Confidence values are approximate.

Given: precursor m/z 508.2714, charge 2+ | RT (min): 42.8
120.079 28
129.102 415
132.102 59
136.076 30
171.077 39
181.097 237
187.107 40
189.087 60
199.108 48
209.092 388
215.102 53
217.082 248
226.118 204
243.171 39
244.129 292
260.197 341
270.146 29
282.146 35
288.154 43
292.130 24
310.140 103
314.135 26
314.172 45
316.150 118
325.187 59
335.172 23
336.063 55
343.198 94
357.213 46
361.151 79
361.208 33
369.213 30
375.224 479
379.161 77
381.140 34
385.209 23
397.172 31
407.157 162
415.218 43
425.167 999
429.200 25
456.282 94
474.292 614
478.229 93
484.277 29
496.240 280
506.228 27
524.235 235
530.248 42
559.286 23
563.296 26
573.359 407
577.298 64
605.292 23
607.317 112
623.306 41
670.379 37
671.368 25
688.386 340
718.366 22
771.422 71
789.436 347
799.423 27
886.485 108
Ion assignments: 132.102 [y1 +L], 260.197 [y2 +K], 375.224 [y3 +D], 474.292 [y4 +V], 573.359 [y5 +V], 688.386 [y6 +D], 789.436 [y7 +T], 886.485 [y8 +P], 243.171 [y2-NH3], 357.213 [y3-H2O], 456.282 [y4-H2O], 670.379 [y6-H2O], 771.422 [y7-H2O], 209.092 [b2-H2O], 310.140 [b3-H2O], 425.167 [b4-H2O], 524.235 [b5-H2O], 623.306 [b6-H2O], 199.108 [a2], 187.107 [int(DV-CO)], 189.087 [int(TD-CO)], 215.102 [int(DV)], 217.082 [int(TD)], 244.129 [int(DK)], 314.135 [int(PTD)], 314.172 [int(DVV)], 316.150 [int(TDV)], 343.198 [int(VDK)], 415.218 [int(TDVV)], 429.200 [int(DVVD)]
Best candidate: EPTDVVDKL (high, 99%)
Modifications: none
Chemical formula: C44H74N10O17
Theoretical neutral mass: 1014.5233 Da
Mass error: +4.8 ppm
Intensity explained: 70%
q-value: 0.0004

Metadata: The sample was sourced from Homo sapiens. Recorded for this sample: strain: C1R.B*35:01; material: B-lymphoblastoid cells; genotype: transfected with HLA-B*35:01; treatment: uninfected; extract: HLA class I peptides immunopurified with W6/32 antibody; fraction: pool 6. The peptides under study were measured in the absence of a protease digestion step. MS used: Q Exactive.